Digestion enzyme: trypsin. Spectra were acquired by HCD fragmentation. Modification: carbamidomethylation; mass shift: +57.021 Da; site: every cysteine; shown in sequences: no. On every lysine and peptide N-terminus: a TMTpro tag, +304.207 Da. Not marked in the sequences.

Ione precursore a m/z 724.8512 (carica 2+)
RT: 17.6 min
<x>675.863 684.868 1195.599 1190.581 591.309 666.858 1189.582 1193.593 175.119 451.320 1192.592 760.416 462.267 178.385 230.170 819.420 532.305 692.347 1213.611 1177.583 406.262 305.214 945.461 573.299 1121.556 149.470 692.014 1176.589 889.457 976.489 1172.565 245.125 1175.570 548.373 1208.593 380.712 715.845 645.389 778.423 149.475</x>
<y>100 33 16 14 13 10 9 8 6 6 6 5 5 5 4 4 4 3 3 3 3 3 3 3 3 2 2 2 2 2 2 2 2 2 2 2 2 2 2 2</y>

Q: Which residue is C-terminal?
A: Arginine, written R.

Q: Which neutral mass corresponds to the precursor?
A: Neutral mass: 1447.688 Da; formula: (m/z − 1.00728) × 2.

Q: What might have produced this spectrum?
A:
- TGS(ph)LDESLSR: high

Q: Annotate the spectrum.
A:
  175.119 y1
  245.125 y2-NH3
  305.214 whole tag
  406.262 b1
  462.267 y4
  532.305 b3-H3PO4
  573.299 y5-H2O
  591.309 y5
  645.389 b4-H3PO4
  675.863 precursor-H3PO4 2+
  715.845 precursor-H2O 2+
  760.416 b5-H3PO4
  819.420 y7
  889.457 b6-H3PO4
  945.461 y9-H3PO4
  976.489 b7-H3PO4